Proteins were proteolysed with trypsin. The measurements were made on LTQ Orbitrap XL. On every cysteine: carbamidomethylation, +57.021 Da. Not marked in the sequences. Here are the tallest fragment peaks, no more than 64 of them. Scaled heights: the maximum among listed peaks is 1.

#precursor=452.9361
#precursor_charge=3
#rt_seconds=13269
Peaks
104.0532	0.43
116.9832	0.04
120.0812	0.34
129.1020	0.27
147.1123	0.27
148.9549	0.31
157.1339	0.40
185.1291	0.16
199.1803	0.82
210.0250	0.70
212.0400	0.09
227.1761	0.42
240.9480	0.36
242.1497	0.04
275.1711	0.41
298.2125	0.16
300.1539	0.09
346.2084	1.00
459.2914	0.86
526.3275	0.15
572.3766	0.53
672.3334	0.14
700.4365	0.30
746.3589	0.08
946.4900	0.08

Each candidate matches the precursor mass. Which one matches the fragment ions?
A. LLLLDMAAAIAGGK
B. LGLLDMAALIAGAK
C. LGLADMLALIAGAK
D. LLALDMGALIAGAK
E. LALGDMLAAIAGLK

Candidate D: LLALDMGALIAGAK.

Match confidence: almost certain, 99%
Fragment annotation: Imm-M at 104.0532, y_1-H2O at 129.1020, y_1 at 147.1123, internal LA-CO at 157.1339, internal LA at 185.1291, a_2 at 199.1803, b_2 at 227.1761, internal GAL at 242.1497, y_3 at 275.1711, b_3 at 298.2125, internal ALD at 300.1539, y_4 at 346.2084, y_5 at 459.2914, b_5 at 526.3275, y_6 at 572.3766, y_8 at 700.4365, y_10 at 946.4900